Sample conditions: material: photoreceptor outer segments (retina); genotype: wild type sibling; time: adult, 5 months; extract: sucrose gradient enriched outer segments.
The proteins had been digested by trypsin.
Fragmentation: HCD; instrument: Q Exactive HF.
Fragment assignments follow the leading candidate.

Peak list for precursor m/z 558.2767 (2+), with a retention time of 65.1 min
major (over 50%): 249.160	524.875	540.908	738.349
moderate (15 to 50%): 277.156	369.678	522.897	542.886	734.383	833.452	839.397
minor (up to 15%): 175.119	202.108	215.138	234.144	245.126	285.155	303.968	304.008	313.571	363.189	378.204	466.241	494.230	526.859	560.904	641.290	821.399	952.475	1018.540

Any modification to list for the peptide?
No reportable modification.

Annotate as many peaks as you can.
234.144 → y2
363.189 → y3
494.230 → y4
641.290 → y5
738.349 → y6
369.678 → y6(2+)
839.397 → y7
952.475 → y8
277.156 → b2
378.204 → b3
821.399 → y7-H2O
249.160 → a2
215.138 → int LT
245.126 → int PF

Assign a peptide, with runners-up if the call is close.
{"YLTPFMESK": "very strong, 99%"}

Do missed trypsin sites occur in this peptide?
Count: 0.

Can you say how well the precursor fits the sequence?
The calculated m/z is 558.2757, so the error is +1.8 ppm.

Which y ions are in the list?
y2, y3, y4, y5, y6, y7 and y8.

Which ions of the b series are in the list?
b2 and b3.